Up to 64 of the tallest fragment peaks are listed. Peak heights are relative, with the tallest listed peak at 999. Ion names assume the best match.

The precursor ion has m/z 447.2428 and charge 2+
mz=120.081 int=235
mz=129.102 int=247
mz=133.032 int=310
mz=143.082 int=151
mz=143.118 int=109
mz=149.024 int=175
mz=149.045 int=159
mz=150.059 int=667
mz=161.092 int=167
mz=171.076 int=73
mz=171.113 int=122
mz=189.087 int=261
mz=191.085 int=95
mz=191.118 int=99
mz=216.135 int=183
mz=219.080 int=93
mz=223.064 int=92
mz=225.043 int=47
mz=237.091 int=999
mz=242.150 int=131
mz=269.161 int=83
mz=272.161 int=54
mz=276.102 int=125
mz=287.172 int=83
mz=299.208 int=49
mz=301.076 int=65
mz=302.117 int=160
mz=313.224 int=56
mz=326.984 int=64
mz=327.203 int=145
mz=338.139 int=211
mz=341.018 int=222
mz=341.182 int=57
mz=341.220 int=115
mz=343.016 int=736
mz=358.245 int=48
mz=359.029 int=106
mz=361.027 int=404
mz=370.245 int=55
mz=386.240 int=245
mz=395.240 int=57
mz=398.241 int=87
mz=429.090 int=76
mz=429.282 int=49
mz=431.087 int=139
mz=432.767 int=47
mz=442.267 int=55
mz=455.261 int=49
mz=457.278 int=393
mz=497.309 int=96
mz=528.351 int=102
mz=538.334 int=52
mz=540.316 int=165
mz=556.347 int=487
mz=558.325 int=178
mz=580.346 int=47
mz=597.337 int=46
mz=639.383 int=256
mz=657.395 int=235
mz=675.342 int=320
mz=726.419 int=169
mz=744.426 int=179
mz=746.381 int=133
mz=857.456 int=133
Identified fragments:
| m/z | ion |
|---|---|
| 150.059 | y1 |
| 237.091 | y2 |
| 338.139 | y3 |
| 216.135 | b2 |
| 287.172 | b3 |
| 386.240 | b4 |
| 457.278 | b5 |
| 556.347 | b6 |
| 657.395 | b7 |
| 744.426 | b8 |
| 219.080 | y2-H2O |
| 269.161 | b3-H2O |
| 538.334 | b6-H2O |
| 639.383 | b7-H2O |
| 726.419 | b8-H2O |
| 358.245 | a4 |
| 429.282 | a5 |
| 528.351 | a6 |
| 242.150 | internal-AVA |
| 272.161 | internal-AVT |
| 299.208 | internal-KAV |
| 341.220 | internal-AVAV |
| 370.245 | internal-KAVA |
Best candidate: SKAVAVTSM
Estimated confidence: 99%
PTMs: none | Chemical formula: C37H68N10O13S | Calculated monoisotopic mass: 892.4688 Da | Share of listed intensity explained: 45% | Backbone bonds with an ion: 7 of 8 | Source protein: Cytoplasmic dynein 1 intermediate chain 2 (DYNC1I2, Q13409) | Protein positions: 429-437 | Organism: Homo sapiens | Measured neutral mass: 892.471 Da | Residues the ladder does not order: S1-K2

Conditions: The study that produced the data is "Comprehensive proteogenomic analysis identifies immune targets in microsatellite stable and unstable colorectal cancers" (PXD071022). Species sampled: Homo sapiens. Sample conditions: material: primary tumor tissue (colon); clinical group: colorectal adenocarcinoma; extract: HLA class I peptides (W6/32 immunoprecipitation). Peptides analyzed as is, no protease digest. The spectra were recorded on Orbitrap Ascend.